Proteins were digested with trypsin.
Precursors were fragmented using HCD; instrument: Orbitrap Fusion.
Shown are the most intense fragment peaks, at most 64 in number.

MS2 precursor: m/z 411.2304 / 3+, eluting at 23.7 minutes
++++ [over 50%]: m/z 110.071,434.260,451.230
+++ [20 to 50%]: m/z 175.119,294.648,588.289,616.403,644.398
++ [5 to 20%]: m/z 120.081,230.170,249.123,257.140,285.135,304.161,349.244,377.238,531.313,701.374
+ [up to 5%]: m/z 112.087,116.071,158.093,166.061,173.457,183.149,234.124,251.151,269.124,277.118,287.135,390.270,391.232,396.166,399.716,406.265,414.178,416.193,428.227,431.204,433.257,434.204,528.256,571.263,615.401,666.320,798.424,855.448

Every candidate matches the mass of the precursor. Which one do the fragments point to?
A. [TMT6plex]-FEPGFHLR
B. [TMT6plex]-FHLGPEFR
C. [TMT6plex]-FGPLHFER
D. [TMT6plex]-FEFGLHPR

C. b and y ions with a match: 4 for A, 6 for B, 15 for C and 4 for D.

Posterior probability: 0.99
Annotated peaks:
110.071: immonium H
112.087: immonium R-NH3
120.081: immonium F
158.093: y1-NH3+
175.119: y1+
230.170: tag ion
249.123: internal FE-CO
251.151: internal LH
257.140: internal HF-CO
277.118: internal FE
285.135: internal HF
287.135: y2-NH3+
294.648: y4++
304.161: y2+
349.244: a1+
377.238: b1+
391.232: b5++
396.166: internal HFE-H2O
399.716: y6++
406.265: a2+
414.178: internal HFE
428.227: y7++
434.204: y3-NH3+
434.260: b2+
451.230: y3+
531.313: b3+
571.263: y4-NH3+
588.289: y4+
616.403: a4+
644.398: b4+
701.374: y5+
798.424: y6+
855.448: y7+